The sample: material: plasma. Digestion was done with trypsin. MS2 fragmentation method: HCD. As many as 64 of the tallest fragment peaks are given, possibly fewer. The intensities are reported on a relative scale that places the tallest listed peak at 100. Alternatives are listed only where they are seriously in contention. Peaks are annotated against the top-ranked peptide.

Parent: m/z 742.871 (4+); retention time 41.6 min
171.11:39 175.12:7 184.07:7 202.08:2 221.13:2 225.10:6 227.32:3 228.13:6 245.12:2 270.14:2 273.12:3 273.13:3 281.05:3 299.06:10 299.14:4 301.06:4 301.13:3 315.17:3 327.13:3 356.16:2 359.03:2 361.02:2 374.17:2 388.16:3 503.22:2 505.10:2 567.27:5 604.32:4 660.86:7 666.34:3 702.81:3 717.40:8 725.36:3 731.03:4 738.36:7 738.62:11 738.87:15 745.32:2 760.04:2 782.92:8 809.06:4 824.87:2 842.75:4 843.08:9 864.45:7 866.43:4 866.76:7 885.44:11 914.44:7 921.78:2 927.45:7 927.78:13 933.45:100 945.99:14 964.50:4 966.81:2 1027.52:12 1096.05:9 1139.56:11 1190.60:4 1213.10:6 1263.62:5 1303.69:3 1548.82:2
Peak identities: 171.11 = b2; 175.12 = y1; 184.07 = int(GSG-H2O); 202.08 = int(GSG); 225.10 = int(SH); 228.13 = b3; 273.12 = int(GSGA); 273.13 = int(HY-CO); 299.14 = int(YY-CO); 301.13 = int(HY); 315.17 = b4; 327.13 = int(YY); 388.16 = int(SHY); 567.27 = y4; 604.32 = y10 2+; 660.86 = y11 2+; 666.34 = y5; 702.81 = b13 2+; 717.40 = y12 2+; 731.03 = y17 3+; 738.36 = parent-H2O 4+; 738.62 = parent-NH3 4+; 738.87 = parent-NH3 4+ M+1; 760.04 = y18 3+; 782.92 = y13 2+; 809.06 = y19 3+; 824.87 = b15 2+; 842.75 = y20 3+; 843.08 = y20 3+ M+1; 864.45 = y14 2+; 866.43 = y21 3+; 866.76 = y21 3+ M+1; 885.44 = y22 3+; 914.44 = y23 3+; 933.45 = y24 3+; 945.99 = y15 2+; 964.50 = y8; 1027.52 = y16 2+; 1096.05 = y17 2+; 1139.56 = y18 2+; 1190.60 = y10-NH3; 1213.10 = y19 2+; 1263.62 = y20 2+; 1303.69 = y11-NH3
Ranked matches: {"AVGSGATFSHYYYMILSRGQIVFMNR": "secure, 99%"}
Molecular formula: C135H202N36O36S2
Calculated monoisotopic mass: 2967.4524 Da
Share of listed intensity explained: 84%
Bond coverage: 19 of 25